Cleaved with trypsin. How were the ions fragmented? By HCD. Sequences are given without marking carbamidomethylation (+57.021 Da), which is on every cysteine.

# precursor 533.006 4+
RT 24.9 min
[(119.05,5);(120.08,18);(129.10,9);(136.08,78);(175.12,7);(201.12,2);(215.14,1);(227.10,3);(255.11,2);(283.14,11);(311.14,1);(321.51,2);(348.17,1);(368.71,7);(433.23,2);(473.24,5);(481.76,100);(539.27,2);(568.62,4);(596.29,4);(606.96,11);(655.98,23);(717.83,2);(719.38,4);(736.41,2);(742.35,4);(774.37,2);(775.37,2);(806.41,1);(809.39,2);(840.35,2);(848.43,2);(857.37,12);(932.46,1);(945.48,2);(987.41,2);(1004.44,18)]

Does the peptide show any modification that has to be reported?
None.

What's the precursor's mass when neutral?
(m/z − 1.00728) × 4 = 2127.995 Da.

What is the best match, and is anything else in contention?
YFDRINENDPEYIRER [almost certain]

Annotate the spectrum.
120.08 → immonium F
136.08 → immonium Y
175.12 → y1
227.10 → int PE
283.14 → a2
311.14 → b2
321.51 → y7^3
368.71 → y5^2
433.23 → y6^2
473.24 → y7-NH3^2
481.76 → y7^2
539.27 → y8^2
568.62 → y13^3
596.29 → y9^2
606.96 → y14^3
655.98 → y15^3
717.83 → y11^2
719.38 → y5-NH3
736.41 → y5
774.37 → y12^2
809.39 → b6
848.43 → y6-NH3
945.48 → y7-NH3